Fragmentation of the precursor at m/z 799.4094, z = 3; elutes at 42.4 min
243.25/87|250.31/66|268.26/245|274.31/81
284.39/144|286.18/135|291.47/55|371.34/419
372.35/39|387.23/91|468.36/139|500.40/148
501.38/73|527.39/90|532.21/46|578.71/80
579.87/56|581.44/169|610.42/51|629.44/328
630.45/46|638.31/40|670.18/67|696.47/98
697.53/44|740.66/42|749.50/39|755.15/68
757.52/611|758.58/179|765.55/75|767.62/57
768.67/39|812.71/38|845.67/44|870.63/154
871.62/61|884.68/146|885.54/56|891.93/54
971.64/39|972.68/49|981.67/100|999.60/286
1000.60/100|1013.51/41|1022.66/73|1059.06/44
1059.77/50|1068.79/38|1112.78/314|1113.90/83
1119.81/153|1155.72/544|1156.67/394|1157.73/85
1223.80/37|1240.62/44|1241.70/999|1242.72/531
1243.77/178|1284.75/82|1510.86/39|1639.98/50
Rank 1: [+304.2054]-YIDSTDLEPSTLQEEPVR
Probability correct: 99%
Not ruled out: none in contention
Elemental formula: C97[13C]7H166N25[15N]O38
Theoretical neutral mass: 2395.2062 Da
Matched peaks:
274.31 → y2
371.34 → y3
372.35 → y3 iso1
468.36 → b1
500.40 → y4
578.71 → y10^2+
581.44 → b2
629.44 → y5
630.45 → y5 iso1
670.18 → b9^2+
696.47 → b3
697.53 → b3 iso1
755.15 → b11-H2O^2+
757.52 → y6
758.58 → y6 iso1
765.55 → b4-H2O
870.63 → y7
871.62 → y7 iso1
884.68 → b13^2+ or b5
971.64 → y8
981.67 → b6-H2O
999.60 → b6
1000.60 → b6 iso1
1013.51 → b15^2+
1112.78 → b7
1113.90 → b7 iso1
1155.72 → y10
1156.67 → y10 iso1
1223.80 → b8-H2O
1241.70 → b8
1242.72 → b8 iso1
1284.75 → y11
1639.98 → b12

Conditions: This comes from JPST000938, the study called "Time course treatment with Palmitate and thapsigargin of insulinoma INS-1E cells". Organism of origin: Rattus rattus. Sample details: material: INS-1E insulinoma cells; strain: INS-1E. Enzyme used for proteolysis: trypsin. For these measurements the instrument was LTQ Orbitrap Velos and fragmentation was done by CID. Fragment masses are of low resolution, good to about 0.5 m/z.